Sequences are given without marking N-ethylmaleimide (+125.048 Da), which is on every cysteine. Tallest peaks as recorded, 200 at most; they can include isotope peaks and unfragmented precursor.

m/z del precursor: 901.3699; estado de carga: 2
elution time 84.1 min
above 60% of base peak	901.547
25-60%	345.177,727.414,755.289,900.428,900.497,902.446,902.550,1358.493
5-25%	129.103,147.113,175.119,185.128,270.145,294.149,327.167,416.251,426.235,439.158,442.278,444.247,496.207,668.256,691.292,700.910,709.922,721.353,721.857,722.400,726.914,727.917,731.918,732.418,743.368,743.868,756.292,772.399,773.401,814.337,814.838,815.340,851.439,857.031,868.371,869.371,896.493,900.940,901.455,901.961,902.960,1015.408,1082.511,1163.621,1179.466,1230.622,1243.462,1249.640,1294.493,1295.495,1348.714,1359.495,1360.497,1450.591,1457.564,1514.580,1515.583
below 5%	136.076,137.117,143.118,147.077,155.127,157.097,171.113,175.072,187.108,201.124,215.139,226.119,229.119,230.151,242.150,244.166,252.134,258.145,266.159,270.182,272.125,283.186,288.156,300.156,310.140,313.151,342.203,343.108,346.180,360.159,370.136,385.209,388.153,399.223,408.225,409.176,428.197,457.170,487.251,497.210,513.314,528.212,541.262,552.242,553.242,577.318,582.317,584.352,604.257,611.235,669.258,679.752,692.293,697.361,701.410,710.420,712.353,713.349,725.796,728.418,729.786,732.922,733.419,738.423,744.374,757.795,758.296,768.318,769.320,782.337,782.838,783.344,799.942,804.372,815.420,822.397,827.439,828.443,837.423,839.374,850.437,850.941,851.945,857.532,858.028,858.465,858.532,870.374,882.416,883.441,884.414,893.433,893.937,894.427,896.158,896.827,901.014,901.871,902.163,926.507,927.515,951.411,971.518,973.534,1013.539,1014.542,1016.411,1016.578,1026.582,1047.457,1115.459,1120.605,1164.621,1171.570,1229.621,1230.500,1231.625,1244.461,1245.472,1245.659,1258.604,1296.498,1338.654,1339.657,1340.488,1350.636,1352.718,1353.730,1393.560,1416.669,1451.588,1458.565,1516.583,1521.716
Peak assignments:
  129.103 y1-H2O+
  147.077 a2+
  147.113 y1+
  175.072 b2+
  230.151 y2-CH4SO+
  258.145 internal SLG
  270.145 b3-H2O+
  270.182 internal LGV
  272.125 internal GVD
  288.156 b3+
  294.149 y2+
  327.167 b4-H2O+
  345.177 b4+
  346.180 b4+ M+1
  385.209 internal LGVD
  409.176 y3+
  416.251 a5+
  426.235 b5-H2O+
  444.247 b5+
  496.207 y4+
  497.210 y4+ M+1
  541.262 b6-H2O+
  604.257 y6-CH4SO+
  611.235 y5+
  668.256 y6+
  669.258 y6+ M+1
  679.752 y11++
  691.292 y7-CH4SO+
  692.293 y7-CH4SO+ M+1
  725.796 y13-CH4SO++
  755.289 y7+
  756.292 y7+ M+1
  757.795 y13++
  758.296 y13++ M+1
  769.320 b7-H2O+
  782.337 y14-CH4SO++
  782.838 y14-CH4SO++ M+1
  783.344 y14-CH4SO++ M+2
  804.372 y8-CH4SO+
  814.337 y14++
  814.838 y14++ M+1
  815.340 y14++ M+2
  868.371 y8+
  869.371 parent-CH4SO++
  951.411 y9-CH4SO+
  1015.408 y9+
  1016.411 y9+ M+1
  1047.457 b9+
  1179.466 y10-CH4SO+
  1243.462 y10+
  1244.461 y10+ M+1
  1245.472 y10+ M+2
  1294.493 y11-CH4SO+
  1295.495 y11-CH4SO+ M+1
  1296.498 y11-CH4SO+ M+2
  1340.488 y11-H2O+
  1358.493 y11+
  1359.495 y11+ M+1
  1360.497 y11+ M+2
  1393.560 b13+
  1450.591 y13-CH4SO+
  1451.588 y13-CH4SO+ M+1
  1457.564 y12+
  1458.565 y12+ M+1
  1514.580 y13+
  1515.583 y13+ M+1
  1516.583 y13+ M+2
Peptide: SSLGVDCM[Oxidation]LSGDSDM[Oxidation]K, 99%
PTMs: oxidation on M8 and oxidation on M15
Explained intensity: 37%
Bonds covered: 14 of 15
Measured neutral mass: 1800.725 Da

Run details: The sample material stems from Drosophila melanogaster. Sample details: strain: S2R+; material: cells; silac mix: Hakai knockdown (heavy) vs lacZ control knockdown (light), forward. Peptides were produced with trypsin as the protease. Acquired on Q Exactive Plus with HCD.